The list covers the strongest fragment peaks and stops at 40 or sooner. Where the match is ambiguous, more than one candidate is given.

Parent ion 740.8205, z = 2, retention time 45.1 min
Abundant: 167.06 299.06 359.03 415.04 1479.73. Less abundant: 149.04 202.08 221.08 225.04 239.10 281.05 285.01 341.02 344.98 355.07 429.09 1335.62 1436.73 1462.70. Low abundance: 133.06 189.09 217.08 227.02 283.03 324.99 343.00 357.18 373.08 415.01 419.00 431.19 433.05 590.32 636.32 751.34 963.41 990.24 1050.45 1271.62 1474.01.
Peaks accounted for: 133.06 is y1 +N; 431.19 is y5; 217.08 is b2 +SE; 751.34 is b7; 963.41 is b9 +PD; 1050.45 is b10 +S; 189.09 is a2
First choice: SESGSFRPDSPGSGN, probable, 90%
Modifications: none; Elemental formula: C59H89N19O26; Precursor mass error: +2.6 ppm; Matched intensity: 3%; Backbone bonds with an ion: 5 of 14; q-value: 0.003; Species: Homo sapiens; Measured neutral mass: 1479.626 Da; Order not fixed by the main ion series: S1-E2, S3-R7, P8-D9, P11-G14

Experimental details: The sample comes from Homo sapiens. The sample: material: wound fluid; method: Q Exactive HF-X, label free, data-dependent acquisition. The peptides were not produced by a protease digestion step.